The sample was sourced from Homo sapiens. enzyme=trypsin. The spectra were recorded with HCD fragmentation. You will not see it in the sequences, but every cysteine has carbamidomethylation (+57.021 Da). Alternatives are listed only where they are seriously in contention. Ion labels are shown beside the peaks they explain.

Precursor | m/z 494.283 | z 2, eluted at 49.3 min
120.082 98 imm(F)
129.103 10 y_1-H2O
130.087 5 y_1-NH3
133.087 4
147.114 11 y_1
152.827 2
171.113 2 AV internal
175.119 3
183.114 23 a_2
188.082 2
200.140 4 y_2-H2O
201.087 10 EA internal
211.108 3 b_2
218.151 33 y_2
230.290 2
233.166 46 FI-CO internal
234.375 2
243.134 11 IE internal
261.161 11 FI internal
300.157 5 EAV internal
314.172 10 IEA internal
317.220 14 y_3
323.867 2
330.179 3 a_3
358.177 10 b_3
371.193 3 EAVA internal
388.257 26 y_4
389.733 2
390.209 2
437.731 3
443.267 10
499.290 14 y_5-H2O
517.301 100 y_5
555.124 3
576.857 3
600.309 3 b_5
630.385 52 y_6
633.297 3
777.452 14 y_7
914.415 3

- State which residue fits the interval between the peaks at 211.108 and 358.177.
  The distance between the peaks is 147.069, which fits the residue mass of phenylalanine (F), 147.068.

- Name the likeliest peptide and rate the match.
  {"(-17.03)-QVFIEAVAK": "99%"}

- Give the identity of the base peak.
  The peak at m/z 517.301 is assigned to y_5, which represents the last 5 residues (EAVAK), charge 1+.